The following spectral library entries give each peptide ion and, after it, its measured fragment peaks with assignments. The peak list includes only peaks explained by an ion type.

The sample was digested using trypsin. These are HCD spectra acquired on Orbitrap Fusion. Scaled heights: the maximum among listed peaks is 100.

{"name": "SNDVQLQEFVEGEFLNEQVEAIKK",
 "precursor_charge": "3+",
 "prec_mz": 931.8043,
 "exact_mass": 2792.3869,
 "peak_list": [[185.055, 8, "b2-NH3"], [187.107, 11, "DV-CO internal"], [215.102, 6, "DV internal"], [228.134, 8, "VQ internal"], [230.077, 6, "ND internal"], [242.149, 10, "QL internal"], [258.108, 12, "QE internal"], [275.207, 19, "y2"], [277.118, 8, "EF internal"], [300.082, 18, "b3-NH3"], [317.108, 100, "b3"], [343.160, 10, "DVQ internal"], [357.175, 5, "LNE internal"], [376.185, 7, "EFV internal"], [388.179, 6, "a4"], [388.292, 7, "y3"], [399.149, 7, "b4-NH3"], [405.175, 10, "QEF internal"], [416.177, 16, "b4"], [459.329, 12, "y4"], [504.242, 6, "QEFV internal"], [544.237, 7, "b5"], [588.371, 11, "y5"], [657.316, 6, "b6"], [687.436, 9, "y6"], [815.495, 11, "y7"], [944.539, 12, "y8"], [1058.579, 26, "y9"], [1061.500, 7, "b9"], [1171.666, 7, "y10"], [1318.726, 6, "y11"], [1504.780, 15, "y13"], [1616.821, 8, "y14-NH3"], [1633.831, 12, "y14"]]}
Probability: 0.99

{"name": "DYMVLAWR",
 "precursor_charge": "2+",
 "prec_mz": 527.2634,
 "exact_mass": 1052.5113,
 "peak_list": [[136.076, 21, "immonium Y"], [251.103, 100, "a2"], [279.098, 59, "b2"], [432.238, 30, "y3"], [545.321, 66, "y4"], [644.388, 63, "y5"], [775.434, 47, "y6"]]}
Probability: 0.99